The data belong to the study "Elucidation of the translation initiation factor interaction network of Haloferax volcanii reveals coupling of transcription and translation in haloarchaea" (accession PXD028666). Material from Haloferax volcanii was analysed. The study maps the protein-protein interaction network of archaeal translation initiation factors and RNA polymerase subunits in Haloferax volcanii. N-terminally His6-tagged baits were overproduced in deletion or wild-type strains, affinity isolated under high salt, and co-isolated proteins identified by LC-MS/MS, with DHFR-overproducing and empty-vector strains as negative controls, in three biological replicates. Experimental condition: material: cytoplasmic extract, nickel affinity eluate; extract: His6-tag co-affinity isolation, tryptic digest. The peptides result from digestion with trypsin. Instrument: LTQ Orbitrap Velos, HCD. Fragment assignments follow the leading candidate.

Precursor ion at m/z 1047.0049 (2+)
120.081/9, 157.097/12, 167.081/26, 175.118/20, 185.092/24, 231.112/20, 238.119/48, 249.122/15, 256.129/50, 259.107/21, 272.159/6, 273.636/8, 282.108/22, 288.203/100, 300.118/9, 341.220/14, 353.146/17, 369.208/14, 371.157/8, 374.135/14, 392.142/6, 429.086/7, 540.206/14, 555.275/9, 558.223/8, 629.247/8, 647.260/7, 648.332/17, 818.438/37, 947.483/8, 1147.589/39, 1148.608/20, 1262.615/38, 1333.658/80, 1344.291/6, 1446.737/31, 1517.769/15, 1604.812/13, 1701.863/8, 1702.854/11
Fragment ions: 175.118 y1 +R; 288.203 y2 +L; 648.332 y6; 818.438 y8 +GL; 947.483 y9 +E; 1147.589 y11 +VT; 1262.615 y12 +D; 1333.658 y13 +A; 1446.737 y14 +I; 1517.769 y15 +A; 1604.812 y16 +S; 1701.863 y17 +P; 392.142 b3 +EFD; 647.260 b6 +PSA; 259.107 b2-H2O; 374.135 b3-H2O; 558.223 b5-H2O; 629.247 b6-H2O; 249.122 a2; 157.097 int(PS-CO); 167.081 int(PS-H2O); 185.092 int(PS); 238.119 int(PSA-H2O); 256.129 int(PSA); 272.159 int(SAI); 282.108 int(DPS-H2O); 300.118 int(DPS); 371.157 int(DPSA); 555.275 int(PSAIAD); 120.081 imm F; 1702.854 y17 13C
Candidate: EFDPSAIADVTEGLTGSDLR
Reliability: 99%
Calculated mass: 2091.9960 Da | Intensity explained: 86% | Bonds covered: 12 of 19